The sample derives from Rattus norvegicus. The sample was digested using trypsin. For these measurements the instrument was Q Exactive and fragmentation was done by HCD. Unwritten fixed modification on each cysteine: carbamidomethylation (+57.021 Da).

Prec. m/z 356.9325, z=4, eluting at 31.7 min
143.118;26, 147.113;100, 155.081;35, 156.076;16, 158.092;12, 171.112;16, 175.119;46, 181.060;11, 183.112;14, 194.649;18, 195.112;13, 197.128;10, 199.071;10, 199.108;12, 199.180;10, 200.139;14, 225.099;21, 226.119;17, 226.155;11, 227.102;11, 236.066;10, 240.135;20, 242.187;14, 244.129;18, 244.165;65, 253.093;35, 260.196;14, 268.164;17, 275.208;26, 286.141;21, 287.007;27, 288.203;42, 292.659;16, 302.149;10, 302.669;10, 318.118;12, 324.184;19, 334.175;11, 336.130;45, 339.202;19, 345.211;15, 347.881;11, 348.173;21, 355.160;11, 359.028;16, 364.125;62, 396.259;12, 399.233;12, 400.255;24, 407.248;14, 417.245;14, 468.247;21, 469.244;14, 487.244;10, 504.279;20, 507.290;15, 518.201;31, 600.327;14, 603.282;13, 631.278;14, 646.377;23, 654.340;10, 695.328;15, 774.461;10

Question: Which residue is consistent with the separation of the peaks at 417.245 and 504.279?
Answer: The difference is 87.034, which corresponds to serine (S), residue mass 87.032.

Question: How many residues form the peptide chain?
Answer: A total of 11 residues.

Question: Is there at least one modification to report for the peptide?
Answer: Modifications to report: none.

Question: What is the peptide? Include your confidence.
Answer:
  RLHCQPESELR (0.99)

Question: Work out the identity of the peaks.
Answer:
y1-NH3 158.092
y1 175.119
y4-NH3^2+ 244.129
y2 288.203
b5^2+ 348.173
y3-H2O 399.233
b3 407.248
y3 417.245
y4-NH3 487.244
y4 504.279
b5 695.328

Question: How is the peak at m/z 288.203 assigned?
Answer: The peak at m/z 288.203 is y2: the last 2 residues (LR), charge 1+.